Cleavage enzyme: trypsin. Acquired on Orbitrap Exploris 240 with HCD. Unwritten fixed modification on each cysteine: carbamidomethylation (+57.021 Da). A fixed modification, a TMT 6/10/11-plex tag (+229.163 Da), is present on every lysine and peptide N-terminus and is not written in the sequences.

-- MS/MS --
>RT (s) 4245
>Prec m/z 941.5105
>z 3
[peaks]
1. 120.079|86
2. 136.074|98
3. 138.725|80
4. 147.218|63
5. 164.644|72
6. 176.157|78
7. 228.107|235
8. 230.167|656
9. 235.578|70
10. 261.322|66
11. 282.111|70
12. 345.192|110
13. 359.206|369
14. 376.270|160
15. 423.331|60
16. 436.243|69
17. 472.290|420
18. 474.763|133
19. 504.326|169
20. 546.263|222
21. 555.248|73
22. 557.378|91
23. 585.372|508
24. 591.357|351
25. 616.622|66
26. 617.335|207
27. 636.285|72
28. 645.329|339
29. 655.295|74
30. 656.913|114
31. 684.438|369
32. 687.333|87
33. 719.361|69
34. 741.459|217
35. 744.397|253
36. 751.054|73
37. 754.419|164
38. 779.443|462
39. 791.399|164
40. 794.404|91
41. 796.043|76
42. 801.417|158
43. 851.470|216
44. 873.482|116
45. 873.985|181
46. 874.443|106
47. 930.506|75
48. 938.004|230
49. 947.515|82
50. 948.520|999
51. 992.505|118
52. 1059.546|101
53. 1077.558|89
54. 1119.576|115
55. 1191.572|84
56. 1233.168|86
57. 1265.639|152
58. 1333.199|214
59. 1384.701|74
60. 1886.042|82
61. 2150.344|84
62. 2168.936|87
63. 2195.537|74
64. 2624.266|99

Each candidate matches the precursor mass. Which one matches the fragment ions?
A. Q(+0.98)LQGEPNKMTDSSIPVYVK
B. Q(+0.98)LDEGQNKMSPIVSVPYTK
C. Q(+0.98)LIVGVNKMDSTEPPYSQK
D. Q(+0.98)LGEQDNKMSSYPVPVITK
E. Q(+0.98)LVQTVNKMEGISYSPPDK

Answer: C, Q(+0.98)LIVGVNKMDSTEPPYSQK. Matched fragment ions of the b and y series: 3 for A, 3 for B, 18 for C, 3 for D and 3 for E.

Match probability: 99%
Peak identities:
| m/z | ion |
|---|---|
| 376.270 | y1 +K |
| 504.326 | y2 +Q |
| 591.357 | y3 +S |
| 754.419 | y4 +Y |
| 851.470 | y5 +P |
| 948.520 | y6 +P |
| 474.763 | y6²⁺ |
| 1077.558 | y7 +E |
| 1265.639 | y9 +ST |
| 1119.576 | y16²⁺ |
| 359.206 | b1 +Q(+0.98) |
| 472.290 | b2 +L |
| 585.372 | b3 +I |
| 684.438 | b4 +V |
| 741.459 | b5 +G |
| 779.443 | b10²⁺ |
| 873.482 | b12²⁺ +ST |
| 938.004 | b13²⁺ +E |
| 930.506 | y6-H2O |
| 1059.546 | y7-H2O |
| 557.378 | a3 |
| 136.074 | imm Y |
| 230.167 | cleaved tag |
| 873.985 | b12²⁺ iso1 |